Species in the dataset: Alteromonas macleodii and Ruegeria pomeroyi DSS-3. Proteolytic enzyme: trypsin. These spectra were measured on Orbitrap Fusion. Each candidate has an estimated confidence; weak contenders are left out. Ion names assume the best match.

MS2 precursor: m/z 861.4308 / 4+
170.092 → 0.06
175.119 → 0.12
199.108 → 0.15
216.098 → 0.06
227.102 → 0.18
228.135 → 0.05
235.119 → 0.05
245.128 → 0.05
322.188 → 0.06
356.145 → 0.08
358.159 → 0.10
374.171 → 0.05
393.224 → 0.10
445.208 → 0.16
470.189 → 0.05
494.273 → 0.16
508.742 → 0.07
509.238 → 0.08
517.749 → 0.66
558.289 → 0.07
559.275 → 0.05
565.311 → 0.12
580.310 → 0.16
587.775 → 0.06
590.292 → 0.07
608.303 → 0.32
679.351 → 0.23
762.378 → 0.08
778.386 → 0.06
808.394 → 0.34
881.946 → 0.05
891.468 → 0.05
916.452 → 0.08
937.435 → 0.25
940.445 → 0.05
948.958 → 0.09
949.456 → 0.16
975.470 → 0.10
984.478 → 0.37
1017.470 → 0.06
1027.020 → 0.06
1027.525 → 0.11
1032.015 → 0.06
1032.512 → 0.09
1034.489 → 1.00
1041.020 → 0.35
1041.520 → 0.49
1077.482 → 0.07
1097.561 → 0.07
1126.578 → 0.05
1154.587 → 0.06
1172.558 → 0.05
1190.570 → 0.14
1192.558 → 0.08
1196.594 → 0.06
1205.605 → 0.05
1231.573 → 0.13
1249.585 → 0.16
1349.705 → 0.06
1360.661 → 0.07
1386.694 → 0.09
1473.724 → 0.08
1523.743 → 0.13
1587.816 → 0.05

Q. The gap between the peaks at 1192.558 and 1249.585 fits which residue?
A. The match is glycine (G): gap 57.027, residue mass 57.021.

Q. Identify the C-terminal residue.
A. Arginine, R.

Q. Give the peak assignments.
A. 1034.49 y9+ | 517.75 y9++ | 1041.52 b19++ 13C | 984.48 b18++ | 1041.02 b19++ | 808.39 y7+ | 608.30 b5+ | 937.44 y8+ | 679.35 y6+ | 227.10 int(PE) | 949.46 b17++ 13C | 445.21 int(PFEA) | 1249.59 y12+ | 494.27 y4+ | 580.31 a5+ | 199.11 int(TP) | 1190.57 b11+ | 1231.57 y12-H2O+ | 1523.74 b14+ | 565.31 y5+ | 175.12 y1+ | 358.16 b3+ | 975.47 b18-H2O++ | 393.22 y3+ | 1032.51 b19-H2O++ 13C | 1386.69 b13+ | 948.96 b17++ | 509.24 y9-NH3++ | 762.38 b14++ | 1192.56 y11+ | 356.15 int(PEE) | 1097.56 b20++ | 1360.66 y26-H2O++ | 508.74 y9-H2O++ | 558.29 int(PFEAI) | 590.29 b5-H2O+ | 1077.48 b10+ | 1154.59 b22++ | 1032.02 b19-H2O++ | 1017.47 y9-NH3+ | 216.10 int(GGT) | 322.19 y2+ | 587.78 y11-H2O++ | 374.17 int(PFE) | 235.12 int(HP) | 245.13 int(PF) | 1172.56 b11-H2O+ | 470.19 int(PEEN) | 228.14 int(IGG)

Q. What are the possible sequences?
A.
* EVELHPEDAGLPVHPFEAIIGGTPEENATAFR - 99%

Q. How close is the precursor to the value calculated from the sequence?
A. Error in ppm: +2.9 (calculated m/z 861.4283).

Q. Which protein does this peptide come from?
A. Anthranilate phosphoribosyltransferase (trpD, Q5LRH8, Ruegeria pomeroyi), residues 246 to 277.